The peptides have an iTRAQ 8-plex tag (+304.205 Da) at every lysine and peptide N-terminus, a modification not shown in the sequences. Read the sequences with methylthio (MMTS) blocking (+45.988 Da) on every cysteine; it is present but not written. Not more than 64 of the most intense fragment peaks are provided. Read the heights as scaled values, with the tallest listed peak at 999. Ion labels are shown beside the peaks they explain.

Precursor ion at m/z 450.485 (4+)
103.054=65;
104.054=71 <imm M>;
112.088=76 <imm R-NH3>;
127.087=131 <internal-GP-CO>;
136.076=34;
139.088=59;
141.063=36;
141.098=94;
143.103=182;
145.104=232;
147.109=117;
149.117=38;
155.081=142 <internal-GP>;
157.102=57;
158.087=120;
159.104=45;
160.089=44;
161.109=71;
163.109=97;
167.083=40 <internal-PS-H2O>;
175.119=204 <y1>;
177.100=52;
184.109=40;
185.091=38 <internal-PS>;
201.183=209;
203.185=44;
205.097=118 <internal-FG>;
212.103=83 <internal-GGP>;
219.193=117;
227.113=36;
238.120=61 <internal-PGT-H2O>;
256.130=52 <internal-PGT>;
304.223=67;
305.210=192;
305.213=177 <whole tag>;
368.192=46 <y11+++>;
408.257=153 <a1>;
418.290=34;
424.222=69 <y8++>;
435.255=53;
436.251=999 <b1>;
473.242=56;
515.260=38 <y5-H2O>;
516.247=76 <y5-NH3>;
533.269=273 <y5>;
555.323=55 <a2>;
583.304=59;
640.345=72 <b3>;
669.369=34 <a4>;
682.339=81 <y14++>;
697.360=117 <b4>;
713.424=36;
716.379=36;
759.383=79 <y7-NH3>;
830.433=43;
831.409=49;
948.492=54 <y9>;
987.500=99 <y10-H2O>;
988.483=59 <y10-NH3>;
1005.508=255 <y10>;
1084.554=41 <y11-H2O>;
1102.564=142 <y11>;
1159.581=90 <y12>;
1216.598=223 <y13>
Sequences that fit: {"MFGGPGTASRPSSSR": "firm, 99%"}
Mods: only the fixed ones
Elemental formula: C68[13C]7H123N24[15N]O24S
Calculated monoisotopic mass: 1797.9099 Da
Backbone bonds with an ion: 9 of 14
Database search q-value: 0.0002
Neutral mass: 1797.911 Da

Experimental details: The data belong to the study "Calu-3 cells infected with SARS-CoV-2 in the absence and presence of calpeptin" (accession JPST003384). The sample material stems from Homo sapiens. Sample details: strain: Calu-3; material: cells. Proteolysis was carried out with trypsin. Source instrument: TripleTOF 5600.